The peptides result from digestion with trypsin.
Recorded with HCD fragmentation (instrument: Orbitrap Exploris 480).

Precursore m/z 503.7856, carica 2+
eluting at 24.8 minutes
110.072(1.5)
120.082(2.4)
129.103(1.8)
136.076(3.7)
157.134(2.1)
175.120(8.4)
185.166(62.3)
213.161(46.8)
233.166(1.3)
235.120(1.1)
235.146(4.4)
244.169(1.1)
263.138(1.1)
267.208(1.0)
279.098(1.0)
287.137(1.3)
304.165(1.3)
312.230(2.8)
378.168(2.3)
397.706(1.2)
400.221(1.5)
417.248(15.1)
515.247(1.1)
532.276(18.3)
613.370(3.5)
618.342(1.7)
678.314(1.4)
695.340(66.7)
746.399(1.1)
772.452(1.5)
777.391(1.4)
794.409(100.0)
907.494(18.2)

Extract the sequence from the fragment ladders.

Converting the precursor at m/z 503.7856 (2+) to neutral mass gives 1005.557 Da.

The y series is read from the C-terminus and starts from water plus a proton (19.018):
y1 175.120: +156.102 = R
y2 304.165: +129.045 = E
y3 417.248: +113.083 = L/I
y4 532.276: +115.028 = D
y5 695.340: +163.064 = Y
y6 794.409: +99.069 = V
y7 907.494: +113.085 = L/I
Between the last y ion and the whole peptide (MH+): 99.07 = V

Take a proton (1.007) as the start and read the b series from the N-terminus:
b2 213.161: +212.154 = a gap, perhaps L/I + V
b3 312.230: +99.069 = V

Calculated mass 1005.549 Da; matched peptide VLVYDLER. The masses do not tell L from I, so that choice is not read from the ladders.

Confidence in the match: very high, 99%
Marked peaks: 175.120 -> y1 +R, 304.165 -> y2 +E, 417.248 -> y3 +L, 532.276 -> y4 +D, 695.340 -> y5 +Y, 794.409 -> y6 +V, 397.706 -> y6^2, 907.494 -> y7 +L, 213.161 -> b2 +VL, 312.230 -> b3 +V, 287.137 -> y2-NH3, 400.221 -> y3-NH3, 515.247 -> y4-NH3, 678.314 -> y5-NH3, 185.166 -> a2, 279.098 -> internal-YD, 378.168 -> internal-VYD, 136.076 -> Imm-Y